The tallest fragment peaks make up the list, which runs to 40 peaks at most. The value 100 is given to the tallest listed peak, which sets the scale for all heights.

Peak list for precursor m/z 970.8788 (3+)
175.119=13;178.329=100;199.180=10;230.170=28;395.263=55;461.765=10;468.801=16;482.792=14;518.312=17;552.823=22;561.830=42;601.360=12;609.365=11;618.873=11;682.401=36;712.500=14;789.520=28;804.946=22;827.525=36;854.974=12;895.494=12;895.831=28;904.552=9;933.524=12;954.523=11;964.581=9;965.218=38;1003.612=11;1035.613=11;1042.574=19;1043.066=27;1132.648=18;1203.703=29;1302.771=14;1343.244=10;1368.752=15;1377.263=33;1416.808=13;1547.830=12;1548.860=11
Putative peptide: IIGAK(tmt)DHASIQMNVAEVDK(tmt)VTGR [99%]
Mods: a TMT 6/10/11-plex tag on K5 and a TMT 6/10/11-plex tag on K19
Formula: C120[13C]8H218N34[15N]2O38S
Monoisotopic mass: 2909.6163 Da
Mass error: -0.6 ppm
Matched intensity: 70%
Cleavages seen: 15 of 22
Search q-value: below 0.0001
Source protein: Small ribosomal subunit protein eS21 (RPS21, P63220)
Neutral mass: 2909.615 Da
Order not fixed by the main ion series: G3-K5, I10-Q11, K19-G22
Identified fragments:
| m/z | ion |
|---|---|
| 175.119 | y1 |
| 199.180 | a2 |
| 230.170 | intact tag |
| 395.263 | y5++ |
| 482.792 | b7++ |
| 518.312 | b8++ |
| 552.823 | b9-H2O++ |
| 561.830 | b9++ |
| 609.365 | b10-H2O++ |
| 682.401 | b11++ |
| 712.500 | b5 |
| 789.520 | y5 |
| 804.946 | b13++ |
| 827.525 | b6 |
| 895.494 | y21+++ |
| 895.831 | y21+++ iso1 |
| 904.552 | y6 |
| 954.523 | b16++ |
| 964.581 | b7 |
| 965.218 | prec-NH3+++ |
| 1003.612 | y7 |
| 1035.613 | b8 |
| 1042.574 | y17++ |
| 1132.648 | y8 |
| 1203.703 | y9 |
| 1302.771 | y10 |
| 1368.752 | b22++ |
| 1416.808 | y11 |
| 1547.830 | y12 |

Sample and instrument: Species of origin: Homo sapiens. The sample: material: cultured cells. Cleavage enzyme: trypsin. Which instrument and fragmentation? Orbitrap Fusion Lumos and HCD.